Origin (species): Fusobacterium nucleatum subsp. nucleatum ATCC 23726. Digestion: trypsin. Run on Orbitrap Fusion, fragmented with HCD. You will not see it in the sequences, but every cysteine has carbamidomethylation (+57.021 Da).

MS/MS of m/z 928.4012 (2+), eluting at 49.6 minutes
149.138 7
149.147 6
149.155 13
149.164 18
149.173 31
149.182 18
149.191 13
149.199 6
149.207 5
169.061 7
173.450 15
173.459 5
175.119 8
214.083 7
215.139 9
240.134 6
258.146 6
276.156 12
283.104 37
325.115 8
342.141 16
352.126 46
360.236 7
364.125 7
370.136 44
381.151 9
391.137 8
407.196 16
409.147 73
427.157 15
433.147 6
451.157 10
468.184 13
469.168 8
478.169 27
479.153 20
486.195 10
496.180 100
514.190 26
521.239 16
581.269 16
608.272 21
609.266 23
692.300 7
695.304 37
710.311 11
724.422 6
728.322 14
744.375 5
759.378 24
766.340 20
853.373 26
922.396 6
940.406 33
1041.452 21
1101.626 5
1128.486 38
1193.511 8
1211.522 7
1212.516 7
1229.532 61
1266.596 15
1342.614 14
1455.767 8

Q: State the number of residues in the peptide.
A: Length: 19 residues.

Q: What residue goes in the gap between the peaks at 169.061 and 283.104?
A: The gap comes to 114.043. The residue that fits is asparagine (N), residue mass 114.043.

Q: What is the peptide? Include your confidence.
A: (-17.03)-QGNSGSITSTSSASSNMEK, probability 0.99

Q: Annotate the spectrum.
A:
169.061 b2
215.139 int(IT)
258.146 y2-H2O
276.156 y2
283.104 b3
342.141 a4
352.126 b4-H2O
370.136 b4
407.196 y3
409.147 b5-H2O
427.157 b5
486.195 a6
496.180 b6-H2O
514.190 b6
521.239 y4
608.272 y5
609.266 b7-H2O
695.304 y6
710.311 b8-H2O
728.322 b8
766.340 y7
853.373 y8
922.396 y9-H2O
940.406 y9
1041.452 y10
1128.486 y11
1211.522 y12-H2O
1212.516 y12-NH3
1229.532 y12
1342.614 y13

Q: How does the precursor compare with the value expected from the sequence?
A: m/z (calc) = 928.4024; error = -1.2 ppm.

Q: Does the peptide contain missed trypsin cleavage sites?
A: None were missed.

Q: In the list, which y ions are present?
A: y2, y3, y4, y5, y6, y7, y8, y9, y10, y11, y12 and y13.

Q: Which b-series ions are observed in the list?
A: b2, b3, b4, b5, b6 and b8.